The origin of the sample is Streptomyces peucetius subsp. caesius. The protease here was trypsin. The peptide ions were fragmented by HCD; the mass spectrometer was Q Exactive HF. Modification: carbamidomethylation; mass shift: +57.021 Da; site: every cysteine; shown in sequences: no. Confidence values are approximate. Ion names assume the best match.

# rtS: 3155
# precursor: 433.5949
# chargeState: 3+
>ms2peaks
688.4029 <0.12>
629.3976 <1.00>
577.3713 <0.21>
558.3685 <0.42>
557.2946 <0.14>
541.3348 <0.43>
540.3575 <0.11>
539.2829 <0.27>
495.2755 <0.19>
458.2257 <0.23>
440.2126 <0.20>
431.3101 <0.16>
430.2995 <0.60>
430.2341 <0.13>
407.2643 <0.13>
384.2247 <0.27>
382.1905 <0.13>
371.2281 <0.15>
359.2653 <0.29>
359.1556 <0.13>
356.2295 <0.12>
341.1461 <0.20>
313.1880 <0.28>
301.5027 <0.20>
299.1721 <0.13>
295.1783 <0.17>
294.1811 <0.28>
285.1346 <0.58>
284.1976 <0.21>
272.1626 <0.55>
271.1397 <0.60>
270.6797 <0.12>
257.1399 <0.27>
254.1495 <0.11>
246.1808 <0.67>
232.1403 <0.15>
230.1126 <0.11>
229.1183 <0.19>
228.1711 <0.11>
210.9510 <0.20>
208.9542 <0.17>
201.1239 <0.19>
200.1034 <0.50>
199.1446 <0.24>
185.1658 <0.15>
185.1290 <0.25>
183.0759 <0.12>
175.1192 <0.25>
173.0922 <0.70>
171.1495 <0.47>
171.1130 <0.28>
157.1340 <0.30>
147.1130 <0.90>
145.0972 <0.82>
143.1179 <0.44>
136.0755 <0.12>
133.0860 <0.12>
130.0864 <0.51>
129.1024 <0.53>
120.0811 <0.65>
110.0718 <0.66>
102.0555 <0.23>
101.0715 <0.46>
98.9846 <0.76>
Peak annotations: 147.1130: y1 +K, 246.1808: y2 +V, 359.2653: y3 +I, 430.2995: y4 +A, 558.3685: y5 +Q, 629.3976: y6 +A, 173.0922: b2 +TA, 272.1626: b3 +V, 371.2281: b4 +V, 557.2946: b6 +EG, 129.1024: y1-H2O, 130.0864: y1-NH3, 228.1711: y2-H2O, 541.3348: y5-NH3, 254.1495: b3-H2O, 539.2829: b6-H2O, 145.0972: a2, 271.1397: int AQA, 284.1976: int AIV, 313.1880: int LAQ, 384.2247: int LAQA, 101.0715: imm Q, 102.0555: imm E
First choice: TAVVEGLAQAIVK, probability 99%
Modifications: none | Calculated monoisotopic mass: 1297.7606 Da | Mass error: +1.8 ppm | Matched intensity: 50% | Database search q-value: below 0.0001 | Source protein: ATP-dependent Clp protease ATP-binding subunit (OGH68_20580, A0ABY6ICN5) | Protein positions: 219-231 | Organism: Streptomyces peucetius | Neutral mass: 1297.763 Da
Likely co-fragmented peptide: HFPLTQGILFK [z=3] - 285.1346: b2, 294.1811: y2, 382.1905: b3, 407.2643: y3, 495.2755: b4, 577.3713: y5